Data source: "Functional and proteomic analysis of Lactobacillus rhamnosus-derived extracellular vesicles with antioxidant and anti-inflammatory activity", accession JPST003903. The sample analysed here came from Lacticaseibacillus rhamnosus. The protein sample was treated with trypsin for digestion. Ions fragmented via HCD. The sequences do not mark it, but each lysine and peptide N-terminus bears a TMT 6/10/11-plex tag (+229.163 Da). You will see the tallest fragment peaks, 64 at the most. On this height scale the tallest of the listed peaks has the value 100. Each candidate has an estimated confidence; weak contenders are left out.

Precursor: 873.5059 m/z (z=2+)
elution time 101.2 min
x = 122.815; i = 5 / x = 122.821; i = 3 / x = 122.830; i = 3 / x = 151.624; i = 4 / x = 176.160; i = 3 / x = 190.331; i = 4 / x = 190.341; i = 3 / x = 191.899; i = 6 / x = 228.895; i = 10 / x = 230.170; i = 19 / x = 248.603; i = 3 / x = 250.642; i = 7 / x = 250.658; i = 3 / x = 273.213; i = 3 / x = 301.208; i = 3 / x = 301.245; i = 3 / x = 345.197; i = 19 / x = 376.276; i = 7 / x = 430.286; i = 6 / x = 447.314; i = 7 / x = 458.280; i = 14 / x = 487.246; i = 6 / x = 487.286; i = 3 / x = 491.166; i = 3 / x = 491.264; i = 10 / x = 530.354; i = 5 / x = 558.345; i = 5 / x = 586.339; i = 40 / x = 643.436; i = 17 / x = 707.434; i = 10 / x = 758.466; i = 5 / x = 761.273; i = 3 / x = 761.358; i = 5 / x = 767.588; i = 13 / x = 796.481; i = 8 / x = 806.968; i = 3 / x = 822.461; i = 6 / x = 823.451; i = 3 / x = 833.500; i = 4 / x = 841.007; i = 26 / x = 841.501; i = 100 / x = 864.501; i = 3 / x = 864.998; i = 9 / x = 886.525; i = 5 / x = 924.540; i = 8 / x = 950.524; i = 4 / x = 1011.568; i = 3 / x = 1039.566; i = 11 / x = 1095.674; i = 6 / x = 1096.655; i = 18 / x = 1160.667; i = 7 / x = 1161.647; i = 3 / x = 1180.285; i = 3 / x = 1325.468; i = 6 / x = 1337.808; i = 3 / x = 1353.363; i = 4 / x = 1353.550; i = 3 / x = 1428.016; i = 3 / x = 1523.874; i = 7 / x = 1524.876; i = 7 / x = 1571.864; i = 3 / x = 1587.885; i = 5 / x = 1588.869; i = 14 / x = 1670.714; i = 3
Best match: DIQPIQN[Deamidated]LM[Oxidation]AK
Est. probability: 90%
Monoisotopic mass: 1744.9799 Da
Mass error: +9.9 ppm
Explained intensity: 62%
Bonds covered: 8 of 10
Source protein: UPF0342 protein BWR10_08440 (BWR10_08440, A0A0D6UEF9)
Location: 78-88
Taxon: Lacticaseibacillus rhamnosus
Measured neutral mass: 1744.997 Da
Interpreted peaks:
x = 122.815; i = 5; assignment = n/a / x = 122.821; i = 3; assignment = n/a / x = 122.830; i = 3; assignment = n/a / x = 151.624; i = 4; assignment = n/a / x = 176.160; i = 3; assignment = n/a / x = 190.331; i = 4; assignment = n/a / x = 190.341; i = 3; assignment = n/a / x = 191.899; i = 6; assignment = n/a / x = 228.895; i = 10; assignment = n/a / x = 230.170; i = 19; assignment = intact tag / x = 248.603; i = 3; assignment = n/a / x = 250.642; i = 7; assignment = n/a / x = 250.658; i = 3; assignment = n/a / x = 273.213; i = 3; assignment = n/a / x = 301.208; i = 3; assignment = n/a / x = 301.245; i = 3; assignment = n/a / x = 345.197; i = 19; assignment = b1 / x = 376.276; i = 7; assignment = y1 / x = 430.286; i = 6; assignment = a2 / x = 447.314; i = 7; assignment = y2 / x = 458.280; i = 14; assignment = b2 / x = 487.246; i = 6; assignment = n/a / x = 487.286; i = 3; assignment = n/a / x = 491.166; i = 3; assignment = n/a / x = 491.264; i = 10; assignment = n/a / x = 530.354; i = 5; assignment = y3-CH4SO / x = 558.345; i = 5; assignment = a3 / x = 586.339; i = 40; assignment = b3 / x = 643.436; i = 17; assignment = y4-CH4SO / x = 707.434; i = 10; assignment = y4 / x = 758.466; i = 5; assignment = y5-CH4SO / x = 761.273; i = 3; assignment = n/a / x = 761.358; i = 5; assignment = n/a / x = 767.588; i = 13; assignment = n/a / x = 796.481; i = 8; assignment = b5 / x = 806.968; i = 3; assignment = n/a / x = 822.461; i = 6; assignment = y5 / x = 823.451; i = 3; assignment = n/a / x = 833.500; i = 4; assignment = n/a / x = 841.007; i = 26; assignment = n/a / x = 841.501; i = 100; assignment = prec-CH4SO^2 / x = 864.501; i = 3; assignment = prec-H2O^2 / x = 864.998; i = 9; assignment = prec-NH3^2 / x = 886.525; i = 5; assignment = y6-CH4SO / x = 924.540; i = 8; assignment = b6 / x = 950.524; i = 4; assignment = y6 / x = 1011.568; i = 3; assignment = a7 / x = 1039.566; i = 11; assignment = b7 / x = 1095.674; i = 6; assignment = n/a / x = 1096.655; i = 18; assignment = y8-CH4SO / x = 1160.667; i = 7; assignment = y8 / x = 1161.647; i = 3; assignment = n/a / x = 1180.285; i = 3; assignment = n/a / x = 1325.468; i = 6; assignment = n/a / x = 1337.808; i = 3; assignment = y10-CH4SO / x = 1353.363; i = 4; assignment = n/a / x = 1353.550; i = 3; assignment = n/a / x = 1428.016; i = 3; assignment = n/a / x = 1523.874; i = 7; assignment = n/a / x = 1524.876; i = 7; assignment = n/a / x = 1571.864; i = 3; assignment = n/a / x = 1587.885; i = 5; assignment = n/a / x = 1588.869; i = 14; assignment = n/a / x = 1670.714; i = 3; assignment = n/a